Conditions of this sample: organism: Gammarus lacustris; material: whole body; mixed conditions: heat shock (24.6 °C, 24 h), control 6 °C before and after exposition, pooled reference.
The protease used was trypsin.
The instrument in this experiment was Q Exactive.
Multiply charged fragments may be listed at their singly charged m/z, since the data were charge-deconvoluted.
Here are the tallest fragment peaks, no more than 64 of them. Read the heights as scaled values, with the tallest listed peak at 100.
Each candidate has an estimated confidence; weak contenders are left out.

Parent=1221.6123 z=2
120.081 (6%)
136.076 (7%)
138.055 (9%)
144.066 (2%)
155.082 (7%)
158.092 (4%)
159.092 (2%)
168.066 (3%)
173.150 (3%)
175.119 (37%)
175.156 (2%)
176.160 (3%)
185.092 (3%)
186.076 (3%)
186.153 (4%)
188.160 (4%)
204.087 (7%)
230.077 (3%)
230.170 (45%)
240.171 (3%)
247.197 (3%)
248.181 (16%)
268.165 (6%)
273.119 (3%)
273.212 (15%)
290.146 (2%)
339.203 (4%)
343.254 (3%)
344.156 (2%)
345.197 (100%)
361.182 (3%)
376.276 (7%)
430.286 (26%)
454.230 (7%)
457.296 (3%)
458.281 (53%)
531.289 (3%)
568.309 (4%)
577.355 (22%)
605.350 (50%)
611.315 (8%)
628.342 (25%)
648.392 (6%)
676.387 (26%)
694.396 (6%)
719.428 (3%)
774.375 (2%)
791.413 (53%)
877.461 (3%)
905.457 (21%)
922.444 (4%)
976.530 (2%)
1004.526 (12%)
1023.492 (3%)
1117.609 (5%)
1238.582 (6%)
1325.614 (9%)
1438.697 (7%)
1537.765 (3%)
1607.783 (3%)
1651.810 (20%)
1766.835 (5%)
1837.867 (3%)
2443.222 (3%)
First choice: (+229.16)-DLFAN(+0.98)NVLSGGTTMYPGIADR
Confidence: 70%
Lower-ranked matches: (+229.16)-DLFANN(+0.98)VLSGGTTMYPGIADR, 25%
Same sequence; the site is what is uncertain.
Measured neutral mass: 2441.210 Da
Explained peaks under the best match:
120.081 immonium F
136.076 immonium Y
155.082 internal PG
158.092 y1-NH3
175.119 y1
230.077 internal N(+0.98)N
230.170 whole tag
268.165 internal PGI
273.119 y2-NH3
290.146 y2
339.203 internal PGIA
344.156 y3-NH3
345.197 b1
361.182 y3
430.286 a2
454.230 internal PGIAD
458.281 b2
531.289 y5
577.355 a3
605.350 b3
611.315 y6-NH3
628.342 y6
648.392 a4
676.387 b4
791.413 b5
877.461 a6
905.457 b6
922.444 y8
976.530 a7
1004.526 b7
1023.492 y9
1117.609 b8
1238.582 y12
1325.614 y13
1438.697 y14
1537.765 y15
1651.810 b14
1766.835 y17
1837.867 y18